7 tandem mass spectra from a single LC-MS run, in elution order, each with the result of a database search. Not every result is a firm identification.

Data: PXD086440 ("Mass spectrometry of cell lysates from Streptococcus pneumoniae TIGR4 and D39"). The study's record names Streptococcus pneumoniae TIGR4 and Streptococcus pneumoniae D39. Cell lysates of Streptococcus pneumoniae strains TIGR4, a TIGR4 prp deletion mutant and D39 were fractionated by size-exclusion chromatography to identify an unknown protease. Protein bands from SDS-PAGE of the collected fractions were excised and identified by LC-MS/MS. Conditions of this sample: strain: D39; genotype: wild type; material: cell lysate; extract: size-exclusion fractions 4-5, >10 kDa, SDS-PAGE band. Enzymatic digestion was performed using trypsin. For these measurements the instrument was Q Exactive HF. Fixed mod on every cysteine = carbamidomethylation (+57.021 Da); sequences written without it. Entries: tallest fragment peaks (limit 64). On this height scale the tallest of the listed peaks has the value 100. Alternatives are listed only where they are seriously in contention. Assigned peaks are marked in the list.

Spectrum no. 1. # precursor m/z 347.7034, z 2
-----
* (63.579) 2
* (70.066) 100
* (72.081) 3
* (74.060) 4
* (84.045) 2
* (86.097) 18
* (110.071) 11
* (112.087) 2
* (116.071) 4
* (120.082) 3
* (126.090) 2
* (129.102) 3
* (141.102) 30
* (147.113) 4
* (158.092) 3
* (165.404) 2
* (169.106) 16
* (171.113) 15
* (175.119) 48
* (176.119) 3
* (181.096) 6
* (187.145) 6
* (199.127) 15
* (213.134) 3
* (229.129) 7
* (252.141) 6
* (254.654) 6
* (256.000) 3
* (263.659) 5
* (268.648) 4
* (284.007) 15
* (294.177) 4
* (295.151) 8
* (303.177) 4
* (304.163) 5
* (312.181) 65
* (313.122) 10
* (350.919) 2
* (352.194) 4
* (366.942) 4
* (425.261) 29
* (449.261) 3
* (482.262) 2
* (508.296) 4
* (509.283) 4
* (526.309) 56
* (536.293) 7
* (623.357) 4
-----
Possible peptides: unassigned

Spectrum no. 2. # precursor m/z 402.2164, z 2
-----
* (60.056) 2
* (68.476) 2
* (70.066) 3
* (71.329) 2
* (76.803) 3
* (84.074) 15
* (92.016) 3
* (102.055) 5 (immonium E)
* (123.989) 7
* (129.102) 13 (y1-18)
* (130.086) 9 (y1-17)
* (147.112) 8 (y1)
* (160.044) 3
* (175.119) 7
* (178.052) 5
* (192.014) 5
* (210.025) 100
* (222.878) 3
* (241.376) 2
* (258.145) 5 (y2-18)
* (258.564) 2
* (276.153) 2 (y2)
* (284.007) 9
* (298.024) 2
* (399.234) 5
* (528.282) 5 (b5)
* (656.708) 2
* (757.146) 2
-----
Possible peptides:
#1 KAEQAEK (confidence 35%)
#2 other (confidence 65%)

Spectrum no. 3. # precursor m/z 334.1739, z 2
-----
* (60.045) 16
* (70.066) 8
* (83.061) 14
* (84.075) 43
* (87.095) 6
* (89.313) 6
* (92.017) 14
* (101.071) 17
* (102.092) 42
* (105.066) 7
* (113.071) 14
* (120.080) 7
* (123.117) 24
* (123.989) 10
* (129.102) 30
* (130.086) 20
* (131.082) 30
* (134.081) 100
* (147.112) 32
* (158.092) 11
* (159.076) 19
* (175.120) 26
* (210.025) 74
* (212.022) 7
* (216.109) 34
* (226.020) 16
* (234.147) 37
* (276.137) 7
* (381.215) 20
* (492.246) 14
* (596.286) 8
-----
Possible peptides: no reliable match

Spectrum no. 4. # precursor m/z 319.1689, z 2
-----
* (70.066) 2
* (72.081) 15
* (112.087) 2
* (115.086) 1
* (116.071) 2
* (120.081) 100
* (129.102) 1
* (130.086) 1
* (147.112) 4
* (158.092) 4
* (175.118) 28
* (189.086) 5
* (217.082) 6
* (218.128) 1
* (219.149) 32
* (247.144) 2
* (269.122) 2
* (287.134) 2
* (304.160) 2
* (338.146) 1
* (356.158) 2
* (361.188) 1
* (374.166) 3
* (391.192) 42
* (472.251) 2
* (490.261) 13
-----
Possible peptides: no peptide assigned

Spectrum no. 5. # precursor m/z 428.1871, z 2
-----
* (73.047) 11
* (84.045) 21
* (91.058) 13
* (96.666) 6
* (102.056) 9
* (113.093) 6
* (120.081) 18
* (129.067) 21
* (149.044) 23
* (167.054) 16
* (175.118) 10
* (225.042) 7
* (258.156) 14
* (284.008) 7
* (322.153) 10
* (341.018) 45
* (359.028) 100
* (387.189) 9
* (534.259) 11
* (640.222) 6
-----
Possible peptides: unidentified

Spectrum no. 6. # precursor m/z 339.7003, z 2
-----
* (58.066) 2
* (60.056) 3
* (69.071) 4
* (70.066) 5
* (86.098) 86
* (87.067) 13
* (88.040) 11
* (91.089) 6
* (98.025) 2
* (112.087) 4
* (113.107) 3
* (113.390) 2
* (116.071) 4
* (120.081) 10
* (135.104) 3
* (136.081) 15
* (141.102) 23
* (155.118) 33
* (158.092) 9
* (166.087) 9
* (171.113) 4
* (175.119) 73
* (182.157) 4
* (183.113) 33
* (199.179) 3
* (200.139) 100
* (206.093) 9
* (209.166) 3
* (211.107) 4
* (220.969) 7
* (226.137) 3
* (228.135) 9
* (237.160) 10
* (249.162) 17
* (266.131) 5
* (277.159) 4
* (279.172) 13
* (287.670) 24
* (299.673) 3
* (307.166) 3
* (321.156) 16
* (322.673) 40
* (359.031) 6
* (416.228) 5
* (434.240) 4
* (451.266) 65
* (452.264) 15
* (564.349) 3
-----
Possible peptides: no reliable match

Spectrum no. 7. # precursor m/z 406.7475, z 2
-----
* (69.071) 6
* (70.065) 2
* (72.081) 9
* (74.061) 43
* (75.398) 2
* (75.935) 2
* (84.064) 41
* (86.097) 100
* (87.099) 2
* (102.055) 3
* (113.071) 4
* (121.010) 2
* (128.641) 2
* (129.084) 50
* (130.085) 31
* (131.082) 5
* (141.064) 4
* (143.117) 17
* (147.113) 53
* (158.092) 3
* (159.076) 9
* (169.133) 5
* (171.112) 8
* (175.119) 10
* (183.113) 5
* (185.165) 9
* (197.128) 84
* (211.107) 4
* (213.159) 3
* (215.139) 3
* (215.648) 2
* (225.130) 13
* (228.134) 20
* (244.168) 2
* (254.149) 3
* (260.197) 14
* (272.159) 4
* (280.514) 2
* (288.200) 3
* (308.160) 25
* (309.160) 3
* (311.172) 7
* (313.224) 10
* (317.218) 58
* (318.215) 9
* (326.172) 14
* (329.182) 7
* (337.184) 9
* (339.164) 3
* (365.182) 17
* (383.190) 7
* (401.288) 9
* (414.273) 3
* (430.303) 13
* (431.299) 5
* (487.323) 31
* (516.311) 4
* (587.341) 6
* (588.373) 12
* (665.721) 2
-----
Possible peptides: no peptide assigned